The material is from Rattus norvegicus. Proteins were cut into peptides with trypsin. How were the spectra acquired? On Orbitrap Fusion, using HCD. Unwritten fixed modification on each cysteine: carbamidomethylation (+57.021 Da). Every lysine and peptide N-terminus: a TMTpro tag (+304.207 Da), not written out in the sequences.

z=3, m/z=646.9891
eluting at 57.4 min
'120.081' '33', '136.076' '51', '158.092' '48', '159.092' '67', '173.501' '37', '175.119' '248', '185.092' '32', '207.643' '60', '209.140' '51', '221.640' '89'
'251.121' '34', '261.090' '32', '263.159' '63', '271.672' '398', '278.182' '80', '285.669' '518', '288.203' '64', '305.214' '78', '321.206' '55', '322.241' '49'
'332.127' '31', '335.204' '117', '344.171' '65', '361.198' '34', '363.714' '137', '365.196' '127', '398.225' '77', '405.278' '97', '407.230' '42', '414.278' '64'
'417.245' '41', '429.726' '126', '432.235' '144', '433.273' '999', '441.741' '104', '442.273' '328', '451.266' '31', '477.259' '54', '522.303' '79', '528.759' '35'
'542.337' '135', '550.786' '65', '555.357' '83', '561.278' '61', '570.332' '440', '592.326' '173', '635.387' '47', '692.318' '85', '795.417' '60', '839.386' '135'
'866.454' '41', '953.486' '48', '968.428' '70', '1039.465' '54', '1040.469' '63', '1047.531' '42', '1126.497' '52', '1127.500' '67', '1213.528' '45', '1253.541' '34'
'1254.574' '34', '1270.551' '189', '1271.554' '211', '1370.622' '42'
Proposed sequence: QHVGSSAEFMEAWR
Est. probability: 99%
Modified residues: only the fixed ones | Molecular formula: C79[13C]7H128N22[15N]2O25S | Theoretical neutral mass: 1937.9379 Da | Precursor mass error: +3.9 ppm | Intensity explained: 65% | Bonds covered: 13 of 13 | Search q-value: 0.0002 | Protein: Calretinin (Calb2, P47728) | Position in protein: 104-117 | Organism: Rattus norvegicus | Precursor neutral mass: 1937.945 Da
Assigned peaks:
'120.081' '33' Imm-F, '136.076' '51' ?, '158.092' '48' y1-NH3, '159.092' '67' Imm-W, '173.501' '37' ?, '175.119' '248' y1, '185.092' '32' ?, '207.643' '60' ?, '209.140' '51' ?, '221.640' '89' ?
'251.121' '34' ?, '261.090' '32' internal-ME, '263.159' '63' ?, '271.672' '398' ?, '278.182' '80' ?, '285.669' '518' b2++, '288.203' '64' ?, '305.214' '78' tag ion, '321.206' '55' ?, '322.241' '49' ?
'332.127' '31' internal-MEA, '335.204' '117' b3++, '344.171' '65' y2-NH3, '361.198' '34' y2, '363.714' '137' b4++, '365.196' '127' ?, '398.225' '77' b5-H2O++, '405.278' '97' a1, '407.230' '42' b5++, '414.278' '64' ?
'417.245' '41' ?, '429.726' '126' ?, '432.235' '144' y3, '433.273' '999' b1, '441.741' '104' b6-H2O++, '442.273' '328' ?, '451.266' '31' ?, '477.259' '54' b7-H2O++, '522.303' '79' ?, '528.759' '35' ?
'542.337' '135' a2, '550.786' '65' b8++, '555.357' '83' ?, '561.278' '61' y4, '570.332' '440' b2, '592.326' '173' ?, '635.387' '47' ?, '692.318' '85' y5, '795.417' '60' ?, '839.386' '135' y6
'866.454' '41' ?, '953.486' '48' ?, '968.428' '70' y7, '1039.465' '54' y8, '1040.469' '63' y8 isotope, '1047.531' '42' ?, '1126.497' '52' y9, '1127.500' '67' y9 isotope, '1213.528' '45' y10, '1253.541' '34' ?
'1254.574' '34' ?, '1270.551' '189' y11, '1271.554' '211' y11 isotope, '1370.622' '42' ?